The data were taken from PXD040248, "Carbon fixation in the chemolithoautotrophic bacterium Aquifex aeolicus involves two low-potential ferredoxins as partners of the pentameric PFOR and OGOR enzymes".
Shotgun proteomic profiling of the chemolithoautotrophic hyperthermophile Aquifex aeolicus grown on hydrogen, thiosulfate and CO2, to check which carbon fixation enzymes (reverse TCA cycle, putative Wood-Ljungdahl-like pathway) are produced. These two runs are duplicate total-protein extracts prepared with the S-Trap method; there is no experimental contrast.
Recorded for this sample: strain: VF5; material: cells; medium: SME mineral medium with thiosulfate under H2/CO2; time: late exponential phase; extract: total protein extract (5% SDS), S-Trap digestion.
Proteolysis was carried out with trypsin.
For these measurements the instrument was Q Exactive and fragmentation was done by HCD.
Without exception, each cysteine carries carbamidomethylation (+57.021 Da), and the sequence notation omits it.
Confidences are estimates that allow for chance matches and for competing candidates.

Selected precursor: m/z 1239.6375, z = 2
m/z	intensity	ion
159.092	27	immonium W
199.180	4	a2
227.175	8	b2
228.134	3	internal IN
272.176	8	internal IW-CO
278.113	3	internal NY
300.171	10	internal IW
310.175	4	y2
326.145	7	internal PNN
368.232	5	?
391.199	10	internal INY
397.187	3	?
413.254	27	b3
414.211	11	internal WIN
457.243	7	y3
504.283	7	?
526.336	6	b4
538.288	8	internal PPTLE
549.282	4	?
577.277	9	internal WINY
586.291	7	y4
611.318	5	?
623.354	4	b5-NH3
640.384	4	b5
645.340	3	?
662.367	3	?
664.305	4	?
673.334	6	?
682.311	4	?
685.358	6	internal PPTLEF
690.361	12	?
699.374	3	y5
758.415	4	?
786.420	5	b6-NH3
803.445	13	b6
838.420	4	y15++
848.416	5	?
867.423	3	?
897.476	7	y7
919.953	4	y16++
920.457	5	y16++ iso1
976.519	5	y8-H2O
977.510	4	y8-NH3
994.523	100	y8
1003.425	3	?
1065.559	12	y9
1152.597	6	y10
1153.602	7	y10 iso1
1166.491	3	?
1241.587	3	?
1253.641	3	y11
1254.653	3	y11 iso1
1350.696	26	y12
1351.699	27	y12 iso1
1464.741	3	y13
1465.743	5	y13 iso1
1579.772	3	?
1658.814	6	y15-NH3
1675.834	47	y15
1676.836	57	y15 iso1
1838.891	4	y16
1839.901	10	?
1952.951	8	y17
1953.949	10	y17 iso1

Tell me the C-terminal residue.
Lysine, written K.

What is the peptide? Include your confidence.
{"IIWINYPNNPTSAPPTLEFYK": 0.99}

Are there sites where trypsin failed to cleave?
No missed sites.

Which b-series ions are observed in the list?
b2, b3, b4, b5 and b6.

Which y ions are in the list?
y2, y3, y4, y5, y7, y8, y9, y10, y11, y12, y13, y15, y16 and y17.